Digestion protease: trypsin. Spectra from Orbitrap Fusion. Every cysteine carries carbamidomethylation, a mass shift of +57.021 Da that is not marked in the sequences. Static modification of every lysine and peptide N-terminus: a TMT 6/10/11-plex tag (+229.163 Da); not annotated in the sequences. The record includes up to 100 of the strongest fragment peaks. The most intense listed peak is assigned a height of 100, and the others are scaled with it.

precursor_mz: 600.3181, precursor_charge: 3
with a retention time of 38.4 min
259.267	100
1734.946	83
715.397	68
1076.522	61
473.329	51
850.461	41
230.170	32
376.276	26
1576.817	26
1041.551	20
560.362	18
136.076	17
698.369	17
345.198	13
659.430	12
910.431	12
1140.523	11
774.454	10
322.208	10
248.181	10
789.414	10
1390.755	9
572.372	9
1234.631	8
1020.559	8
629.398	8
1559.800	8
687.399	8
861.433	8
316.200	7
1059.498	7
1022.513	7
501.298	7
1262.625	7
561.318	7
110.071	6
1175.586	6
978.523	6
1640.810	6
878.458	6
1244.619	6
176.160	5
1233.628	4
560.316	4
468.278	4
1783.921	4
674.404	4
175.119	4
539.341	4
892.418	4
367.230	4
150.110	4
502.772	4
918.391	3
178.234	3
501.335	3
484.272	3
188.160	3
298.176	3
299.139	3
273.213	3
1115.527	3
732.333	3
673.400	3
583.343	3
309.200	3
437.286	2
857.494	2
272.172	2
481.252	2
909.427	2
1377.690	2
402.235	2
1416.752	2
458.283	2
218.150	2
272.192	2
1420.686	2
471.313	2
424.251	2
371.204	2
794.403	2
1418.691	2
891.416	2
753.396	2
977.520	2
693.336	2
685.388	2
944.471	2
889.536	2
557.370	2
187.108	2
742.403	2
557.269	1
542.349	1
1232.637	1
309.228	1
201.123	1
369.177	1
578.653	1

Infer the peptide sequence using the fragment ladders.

From precursor m/z 600.3181 and charge 3+, the neutral mass comes to 1797.932 Da.

y fragments, read from the C-terminus, starting with one water and one proton (19.018):
y1 376.276: +357.258 = K(+229.16)
y2 473.329: +97.053 = P
y3 560.362: +87.033 = S
y4 659.430: +99.068 = V
y5 774.454: +115.024 = D
Remainder from the last y ion to MH+: 1024.49 = an open gap

b series read N-terminus first; origin at a proton (1.007):
b1 345.198: +344.191 = a mass that would fit D, after taking off the terminal +229.16
b2 501.298: +156.100 = R
b4 715.397: +214.099 = a gap (could be D + V, in either order)
b5 878.458: +163.061 = Y
b7 1140.523: +262.065 = a gap (could be D + M(+15.99), or M + M, in either order)

Given the precursor mass, the b ion at 878.458 and the y ion at 774.454 break bonds that are 147.04 apart: M(+15.99)

The steps fix <344.191>R<214.099>YM[+15.9949]DVSPK, where a mass stands for residues that they leave open.

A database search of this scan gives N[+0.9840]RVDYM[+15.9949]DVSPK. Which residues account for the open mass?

Gap 344.191 -> [+229.1629]-N[+0.9840] (344.190)
Gap 214.099 -> VD (214.095)
Its calculated mass is 1797.934 Da, and the precursor gives 1797.932.

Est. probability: 0.99
Peak identities: imm. Y 136.076, intact tag 230.170, y3-NH3(2+) 272.172, b1 345.198, int RVD 371.204, y1 376.276, y2 473.329, b2-NH3 484.272, b2 501.298, y3-H2O 542.349, y3 560.362, a3 572.372, b3-NH3 583.343, y4 659.430, a4 687.399, b4-NH3 698.369, b4 715.397, y5 774.454, a5 850.461, y6-CH4SO 857.494, b5-NH3 861.433, b5 878.458, y7-CH4SO 1020.559, b7-CH4SO 1076.522, b7 1140.523, b8-CH4SO 1175.586, b9-CH4SO 1262.625, y10-CH4SO 1390.755